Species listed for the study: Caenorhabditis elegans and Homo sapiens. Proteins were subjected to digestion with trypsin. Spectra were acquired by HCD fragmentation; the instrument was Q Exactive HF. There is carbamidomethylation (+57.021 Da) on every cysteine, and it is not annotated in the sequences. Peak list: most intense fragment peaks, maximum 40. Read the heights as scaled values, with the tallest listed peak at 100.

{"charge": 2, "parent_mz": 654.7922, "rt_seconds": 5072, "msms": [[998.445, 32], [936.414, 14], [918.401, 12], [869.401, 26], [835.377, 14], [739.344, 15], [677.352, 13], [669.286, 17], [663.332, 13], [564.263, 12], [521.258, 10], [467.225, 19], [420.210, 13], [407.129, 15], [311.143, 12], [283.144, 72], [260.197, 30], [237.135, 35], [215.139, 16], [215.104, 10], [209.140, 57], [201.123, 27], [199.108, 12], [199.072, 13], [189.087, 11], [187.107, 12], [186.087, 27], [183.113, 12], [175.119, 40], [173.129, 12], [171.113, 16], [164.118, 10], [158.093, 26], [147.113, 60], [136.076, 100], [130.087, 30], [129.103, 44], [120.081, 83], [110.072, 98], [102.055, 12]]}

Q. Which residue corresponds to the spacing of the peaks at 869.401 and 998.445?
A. It works out to 129.044, which fits glutamate (E) (residue mass 129.043).

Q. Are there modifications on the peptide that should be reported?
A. Negative.

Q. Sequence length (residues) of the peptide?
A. 10 residues.

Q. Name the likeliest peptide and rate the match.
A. FYESLSDYER - 99%

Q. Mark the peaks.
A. immonium E = 102.055 | immonium F = 120.081 | immonium Y = 136.076 | y(1)-NH3 = 158.093 | y(1) = 175.119 | a(2) = 283.144 | b(2) = 311.143 | y(3) = 467.225 | y(5) = 669.286 | y(7) = 869.401 | y(8) = 998.445